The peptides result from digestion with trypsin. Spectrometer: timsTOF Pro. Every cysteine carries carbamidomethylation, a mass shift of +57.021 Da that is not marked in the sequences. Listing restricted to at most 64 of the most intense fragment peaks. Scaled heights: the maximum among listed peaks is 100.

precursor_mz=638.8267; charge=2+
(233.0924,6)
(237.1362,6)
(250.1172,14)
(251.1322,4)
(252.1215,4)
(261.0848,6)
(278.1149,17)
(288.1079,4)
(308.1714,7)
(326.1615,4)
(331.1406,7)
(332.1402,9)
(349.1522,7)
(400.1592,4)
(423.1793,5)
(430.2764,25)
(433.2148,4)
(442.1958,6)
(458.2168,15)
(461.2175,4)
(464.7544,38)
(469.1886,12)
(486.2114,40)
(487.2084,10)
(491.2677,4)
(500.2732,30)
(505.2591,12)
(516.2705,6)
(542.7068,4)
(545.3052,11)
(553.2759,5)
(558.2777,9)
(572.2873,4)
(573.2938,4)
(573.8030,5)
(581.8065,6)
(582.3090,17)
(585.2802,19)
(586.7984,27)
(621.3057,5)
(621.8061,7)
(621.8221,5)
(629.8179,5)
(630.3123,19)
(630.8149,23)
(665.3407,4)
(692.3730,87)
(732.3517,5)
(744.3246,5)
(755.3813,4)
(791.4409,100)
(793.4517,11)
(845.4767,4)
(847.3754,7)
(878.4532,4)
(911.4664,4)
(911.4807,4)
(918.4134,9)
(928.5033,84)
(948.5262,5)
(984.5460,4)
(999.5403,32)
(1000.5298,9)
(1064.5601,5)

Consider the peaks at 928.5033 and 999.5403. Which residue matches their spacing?
The separation is 71.0370, consistent with alanine (A) at residue mass 71.0371.

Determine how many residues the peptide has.
The peptide is 11 residues long.

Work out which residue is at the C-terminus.
Arginine, written R.

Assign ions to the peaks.
430.2764 = y4, 545.3052 = y5, 692.3730 = y6, 791.4409 = y7, 928.5033 = y8, 464.7544 = y8^2+, 999.5403 = y9, 500.2732 = y9^2+, 581.8065 = y10^2+, 278.1149 = b2, 349.1522 = b3, 486.2114 = b4, 585.2802 = b5, 732.3517 = b6, 847.3754 = b7, 918.4134 = b8, 491.2677 = y9-H2O^2+, 573.2938 = y10-NH3^2+, 261.0848 = b2-NH3, 331.1406 = b3-H2O, 469.1886 = b4-NH3, 250.1172 = a2, 458.2168 = a4, 629.8179 = p-H2O^2+, 630.3123 = p-NH3^2+, 237.1362 = internal HV, 308.1714 = internal AHV, 630.8149 = p-NH3^2+ M+1

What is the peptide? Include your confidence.
NYAHVFDALAR
Estimated probability: 99%

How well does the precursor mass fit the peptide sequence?
Theoretical m/z = 638.8253, thus error = +2.2 ppm.

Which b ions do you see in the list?
b2, b3, b4, b5, b6, b7 and b8.